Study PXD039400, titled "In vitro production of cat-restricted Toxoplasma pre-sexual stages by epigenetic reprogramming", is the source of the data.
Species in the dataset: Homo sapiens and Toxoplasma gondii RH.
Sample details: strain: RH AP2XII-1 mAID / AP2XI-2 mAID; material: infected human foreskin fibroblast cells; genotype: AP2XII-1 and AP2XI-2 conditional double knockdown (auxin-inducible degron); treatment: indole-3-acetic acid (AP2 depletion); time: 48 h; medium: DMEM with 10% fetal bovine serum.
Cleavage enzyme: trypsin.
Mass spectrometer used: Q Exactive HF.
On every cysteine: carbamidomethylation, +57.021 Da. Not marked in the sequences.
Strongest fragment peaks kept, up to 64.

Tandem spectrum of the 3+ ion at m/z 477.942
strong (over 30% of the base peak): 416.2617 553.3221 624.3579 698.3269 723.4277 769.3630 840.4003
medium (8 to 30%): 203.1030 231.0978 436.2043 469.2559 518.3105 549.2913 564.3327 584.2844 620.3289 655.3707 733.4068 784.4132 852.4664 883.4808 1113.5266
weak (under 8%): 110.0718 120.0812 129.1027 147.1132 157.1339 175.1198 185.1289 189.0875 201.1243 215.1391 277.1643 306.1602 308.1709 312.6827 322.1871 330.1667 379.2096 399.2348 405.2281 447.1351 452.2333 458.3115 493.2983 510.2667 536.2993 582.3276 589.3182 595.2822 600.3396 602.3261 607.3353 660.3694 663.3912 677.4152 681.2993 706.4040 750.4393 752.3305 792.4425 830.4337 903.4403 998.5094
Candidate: EKGTLAVLALSSDK - 0.90
Intensity explained: 8%; Bond coverage: 6 of 13; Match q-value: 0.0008; Protein match: ATP synthase subunit gamma, mitochondrial (BN1205_023860, B9PGP4); Measured neutral mass: 1430.804 Da; Residues whose order the peaks leave open: E1-A6, S11-D13
Matched peaks: 129.1027 y1-H2O, 147.1132 y1, 436.2043 y4, 549.2913 y5, 582.3276 b6-H2O, 600.3396 b6, 602.3261 y6-H2O, 620.3289 y6, 733.4068 y7